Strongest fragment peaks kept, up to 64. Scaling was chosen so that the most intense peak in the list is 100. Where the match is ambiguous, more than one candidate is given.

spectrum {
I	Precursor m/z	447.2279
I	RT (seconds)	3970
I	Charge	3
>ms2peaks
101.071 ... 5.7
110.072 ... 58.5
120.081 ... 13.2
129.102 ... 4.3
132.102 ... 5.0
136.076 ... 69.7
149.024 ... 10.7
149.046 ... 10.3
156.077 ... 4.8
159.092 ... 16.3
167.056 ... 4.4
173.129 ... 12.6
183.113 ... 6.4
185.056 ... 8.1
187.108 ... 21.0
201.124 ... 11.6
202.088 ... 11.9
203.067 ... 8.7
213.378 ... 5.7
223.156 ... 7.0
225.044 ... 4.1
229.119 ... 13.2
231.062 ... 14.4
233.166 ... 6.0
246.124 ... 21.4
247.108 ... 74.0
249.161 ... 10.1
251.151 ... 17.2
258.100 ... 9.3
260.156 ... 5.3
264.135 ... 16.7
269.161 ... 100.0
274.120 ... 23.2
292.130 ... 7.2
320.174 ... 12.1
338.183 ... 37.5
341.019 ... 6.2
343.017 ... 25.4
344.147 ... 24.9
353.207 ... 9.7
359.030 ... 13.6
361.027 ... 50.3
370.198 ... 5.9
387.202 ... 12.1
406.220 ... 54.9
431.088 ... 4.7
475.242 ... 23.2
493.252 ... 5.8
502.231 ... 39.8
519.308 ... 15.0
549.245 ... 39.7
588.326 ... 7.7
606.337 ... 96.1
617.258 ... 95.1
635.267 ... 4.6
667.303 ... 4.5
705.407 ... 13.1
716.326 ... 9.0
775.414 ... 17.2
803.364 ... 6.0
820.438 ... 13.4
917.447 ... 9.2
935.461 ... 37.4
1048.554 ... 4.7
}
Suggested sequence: QYLDDVSLHHL
Match probability: 99%
Not ruled out: none
Modifications: none
Elemental formula: C60H90N16O19
Calculated mass: 1338.6568 Da
Matched intensity: 70%
Bonds covered: 9 of 10
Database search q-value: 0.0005
Source protein: Protein MON2 homolog (MON2, Q7Z3U7)
Organism: Homo sapiens
Order not shown by the fragments: Q1-Y2
Marked peaks:
269.16  y2
606.34  y5
617.26  b5-H2O
136.08  imm Y
110.07  imm H
406.22  y3
502.23  b4-H2O
338.18  int SLH
935.46  y8
344.15  int LDD
274.12  b2-H2O
475.24  int SLHH
187.11  int VS
251.15  y2-H2O
264.14  a2
519.31  y4
231.06  int DD
820.44  y7
229.12  int LD
705.41  y6
173.13  int SL-CO
320.17  int SLH-H2O
387.20  b3-H2O
201.12  int SL
353.21  y6^2+
917.45  y8-H2O
716.33  b6-H2O
203.07  int DD-CO
588.33  y5-H2O
292.13  b2
183.11  int SL-H2O
803.36  b7-H2O
101.07  a1
260.16  y4^2+
132.10  y1
1048.55  y9
635.27  b5

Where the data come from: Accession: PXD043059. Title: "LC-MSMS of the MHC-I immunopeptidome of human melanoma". Source organism: Homo sapiens. The sample: extract: MHC class I immunoprecipitated peptides. The workflow contained no protease digestion step. Source instrument: orbitrap.